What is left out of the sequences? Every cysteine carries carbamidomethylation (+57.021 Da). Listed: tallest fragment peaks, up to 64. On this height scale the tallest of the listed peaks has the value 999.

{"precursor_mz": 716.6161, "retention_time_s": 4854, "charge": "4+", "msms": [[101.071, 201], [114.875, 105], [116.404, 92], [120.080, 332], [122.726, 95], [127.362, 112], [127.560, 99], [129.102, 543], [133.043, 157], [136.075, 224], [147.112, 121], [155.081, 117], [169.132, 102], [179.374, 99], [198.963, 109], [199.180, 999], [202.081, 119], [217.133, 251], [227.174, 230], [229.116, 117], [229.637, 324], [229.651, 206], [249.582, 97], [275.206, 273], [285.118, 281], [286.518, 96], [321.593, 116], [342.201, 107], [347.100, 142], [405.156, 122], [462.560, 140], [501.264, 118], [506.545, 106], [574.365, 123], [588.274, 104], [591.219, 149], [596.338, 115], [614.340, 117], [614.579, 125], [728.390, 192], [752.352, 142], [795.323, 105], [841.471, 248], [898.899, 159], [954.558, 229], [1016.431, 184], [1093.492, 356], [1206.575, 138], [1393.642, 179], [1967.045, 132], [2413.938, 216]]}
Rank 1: ILDSGKIVQIPFCGEIDCEDWIKK (very likely)
Modifications: only the fixed ones; Elemental formula: C128H203N31O39S2; Monoisotopic mass: 2862.4296 Da; Bonds covered: 9 of 23; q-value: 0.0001; Neutral mass: 2862.435 Da
Fragment matches: 101.07 imm. Q; 120.08 imm. F; 129.10 y1-H2O; 133.04 imm. C(cam); 147.11 y1; 199.18 a2; 227.17 b2; 275.21 y2; 342.20 b3; 347.10 int. CGE; 405.16 int. PFC; 574.37 y4; 591.22 int. PFCGE; 596.34 b6-H2O; 898.90 y14++; 954.56 b9; 1093.49 y8; 1206.58 y9

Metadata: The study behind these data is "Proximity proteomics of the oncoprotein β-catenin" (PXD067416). Origin (species): Homo sapiens. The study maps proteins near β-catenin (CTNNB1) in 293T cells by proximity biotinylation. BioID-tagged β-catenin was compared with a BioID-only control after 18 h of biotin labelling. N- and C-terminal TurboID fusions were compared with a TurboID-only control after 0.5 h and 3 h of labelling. Experimental condition: strain: HEK293T; material: cells, streptavidin pull-down of biotinylated proteins; treatment: biotin; dose: 500 µM biotin; time: 0.5 h biotin labelling; medium: DMEM with 10% fetal bovine serum. The digestion used trypsin. Acquired on LTQ Orbitrap Velos with HCD.